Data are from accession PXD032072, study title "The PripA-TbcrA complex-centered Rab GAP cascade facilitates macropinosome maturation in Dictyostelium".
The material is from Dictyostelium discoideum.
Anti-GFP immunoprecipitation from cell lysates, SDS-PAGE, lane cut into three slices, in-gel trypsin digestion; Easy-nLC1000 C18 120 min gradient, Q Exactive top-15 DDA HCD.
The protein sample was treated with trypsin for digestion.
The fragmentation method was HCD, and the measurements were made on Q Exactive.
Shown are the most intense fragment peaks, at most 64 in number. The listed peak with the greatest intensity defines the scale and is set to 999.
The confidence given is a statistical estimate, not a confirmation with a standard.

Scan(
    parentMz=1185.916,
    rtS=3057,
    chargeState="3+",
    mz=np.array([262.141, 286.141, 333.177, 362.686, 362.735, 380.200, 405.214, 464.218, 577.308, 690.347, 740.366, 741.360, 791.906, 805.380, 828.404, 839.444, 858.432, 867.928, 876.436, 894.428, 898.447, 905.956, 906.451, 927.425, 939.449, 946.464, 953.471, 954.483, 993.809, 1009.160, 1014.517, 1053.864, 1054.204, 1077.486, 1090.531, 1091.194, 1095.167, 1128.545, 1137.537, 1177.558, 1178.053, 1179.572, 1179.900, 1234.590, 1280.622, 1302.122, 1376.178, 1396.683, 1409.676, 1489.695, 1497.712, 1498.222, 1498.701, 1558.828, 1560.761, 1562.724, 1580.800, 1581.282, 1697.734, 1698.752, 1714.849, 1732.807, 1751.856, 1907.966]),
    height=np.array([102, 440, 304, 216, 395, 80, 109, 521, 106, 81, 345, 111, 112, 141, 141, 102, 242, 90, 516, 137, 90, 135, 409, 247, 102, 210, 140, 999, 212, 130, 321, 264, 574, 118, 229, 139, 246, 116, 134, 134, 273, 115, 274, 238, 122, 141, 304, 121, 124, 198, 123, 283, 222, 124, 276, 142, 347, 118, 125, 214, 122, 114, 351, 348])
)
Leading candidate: GIDFKEDGNILGHK(cm)LEYNYNSHNVYIMADK, 70%
Measured neutral mass: 3554.726 Da
What each peak is: 262.141: y2, 333.177: y3, 464.218: y4, 577.308: y5, 740.366: y6, 839.444: y7, 953.471: y8, 1090.531: y9, 1177.558: y10, 1376.178: y23^2, 1498.222: y25^2, 286.141: b3, 690.347: b6, 805.380: b7, 1396.683: b13, 791.906: b14^2, 1302.122: b22^2, 1489.695: y25-NH3^2, 1179.900: precursor-H2O^3, 405.214: internal FKE